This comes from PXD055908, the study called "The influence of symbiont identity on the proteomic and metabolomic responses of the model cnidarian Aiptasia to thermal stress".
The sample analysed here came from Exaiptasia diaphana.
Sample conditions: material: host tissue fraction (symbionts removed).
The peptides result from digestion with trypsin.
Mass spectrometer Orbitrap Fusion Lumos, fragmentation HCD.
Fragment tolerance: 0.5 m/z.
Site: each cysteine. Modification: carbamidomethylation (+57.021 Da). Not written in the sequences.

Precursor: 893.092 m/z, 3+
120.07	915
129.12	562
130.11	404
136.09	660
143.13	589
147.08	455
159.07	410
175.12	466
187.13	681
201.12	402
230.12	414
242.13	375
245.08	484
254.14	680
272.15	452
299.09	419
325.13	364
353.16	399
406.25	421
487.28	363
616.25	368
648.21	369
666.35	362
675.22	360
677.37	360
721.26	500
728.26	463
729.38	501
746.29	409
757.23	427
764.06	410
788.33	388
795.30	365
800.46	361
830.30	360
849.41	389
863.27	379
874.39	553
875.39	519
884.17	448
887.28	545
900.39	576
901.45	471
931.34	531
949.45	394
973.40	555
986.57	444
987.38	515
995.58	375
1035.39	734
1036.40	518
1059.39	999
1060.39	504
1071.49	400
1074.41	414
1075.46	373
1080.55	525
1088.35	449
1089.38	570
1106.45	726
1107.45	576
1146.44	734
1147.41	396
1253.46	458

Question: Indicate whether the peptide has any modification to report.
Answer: No, none.

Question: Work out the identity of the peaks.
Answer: 147.08 y(1), 666.35 y(6), 900.39 y(8), 987.38 y(9), 1074.41 y(10), 764.06 y(13)++, 931.34 y(16)++, 995.58 y(17)++, 1080.55 y(19)++, 874.39 y(23)+++, 272.15 b(3), 1035.39 b(19)++, 129.12 y(1)-H2O, 143.13 a(2), 887.28 parent-H2O+++, 120.07 imm. F, 136.09 imm. Y

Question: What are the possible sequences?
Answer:
* GLTVFGIQYDGECYSSPHGLSVYK - confident, 99%

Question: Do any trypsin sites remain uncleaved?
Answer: No missed cleavages.

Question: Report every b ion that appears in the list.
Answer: b3 and b19.

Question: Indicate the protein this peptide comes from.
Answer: WSC domain-containing protein (A0A913WX31), residues 511 to 534.